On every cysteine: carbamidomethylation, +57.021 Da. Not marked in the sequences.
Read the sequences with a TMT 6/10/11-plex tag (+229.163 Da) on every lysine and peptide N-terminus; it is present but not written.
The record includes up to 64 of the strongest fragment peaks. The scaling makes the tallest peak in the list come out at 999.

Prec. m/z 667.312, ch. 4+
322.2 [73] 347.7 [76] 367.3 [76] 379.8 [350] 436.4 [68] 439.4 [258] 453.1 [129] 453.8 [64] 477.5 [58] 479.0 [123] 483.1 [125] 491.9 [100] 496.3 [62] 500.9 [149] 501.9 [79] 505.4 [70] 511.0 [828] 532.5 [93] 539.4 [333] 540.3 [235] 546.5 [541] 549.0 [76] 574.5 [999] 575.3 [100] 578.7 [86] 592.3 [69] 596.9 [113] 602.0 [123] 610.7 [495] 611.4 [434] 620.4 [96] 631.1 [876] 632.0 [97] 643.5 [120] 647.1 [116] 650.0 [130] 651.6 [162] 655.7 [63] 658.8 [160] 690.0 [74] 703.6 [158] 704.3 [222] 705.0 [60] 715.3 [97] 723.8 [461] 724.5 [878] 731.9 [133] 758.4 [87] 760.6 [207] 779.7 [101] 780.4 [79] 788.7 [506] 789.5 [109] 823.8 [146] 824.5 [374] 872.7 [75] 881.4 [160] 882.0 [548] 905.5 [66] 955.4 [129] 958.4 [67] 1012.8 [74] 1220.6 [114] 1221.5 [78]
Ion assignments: 505.4 -> y2+ +EK; 620.4 -> y3+ +D; 436.4 -> y5++ +NH; 500.9 -> y6++ +E; 574.5 -> y7++ +F; 631.1 -> y8++ +L; 723.8 -> y9++ +W; 483.1 -> y9+++; 788.7 -> y10++ +E; 823.8 -> y11++ +A; 881.4 -> y12++ +D; 1012.8 -> y14++ +DF; 367.3 -> b1+ +H; 496.3 -> b2+ +E; 643.5 -> b3+ +M(+15.99); 322.2 -> b3++; 758.4 -> b4+ +D; 379.8 -> b4++; 905.5 -> b5+ +F; 453.1 -> b5++; 511.0 -> b6++ +D; 546.5 -> b7++ +A; 1220.6 -> b8+ +E; 610.7 -> b8++; 703.6 -> b9++ +W; 760.6 -> b10++ +L; 602.0 -> b8-H2O++; 955.4 -> b13++ or y13++; 1221.5 -> b8+ isotope
First choice: HEM(+15.99)DFDAEWLFENHDEK (confidence 99%)
PTMs: oxidation on M3
Monoisotopic mass: 2665.2161 Da
Backbone bonds with an ion: 14 of 16
Protein match: Activity-dependent neuroprotector homeobox protein (ADNP, Q9H2P0)
Residues: 836-852
Protein's organism: Homo sapiens
Measured neutral mass: 2665.219 Da
Order not shown by the fragments: N13-H14, E16-K17

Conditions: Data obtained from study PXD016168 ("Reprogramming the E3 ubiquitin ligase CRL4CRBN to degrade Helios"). Sample: Homo sapiens. Experimental condition: run type: fraction series; strain: Jurkat; material: cells; health: T-cell acute lymphoblastic leukemia cell line; time: 4 hours; tmt channels: vehicle (DMSO) x3, ALV1 1 µM, ALV2 1 µM; fraction: 3. Proteins were subjected to digestion with trypsin. The spectra come from Orbitrap Fusion Lumos, and fragmentation was by CID. Fragment tolerance: 0.5 m/z.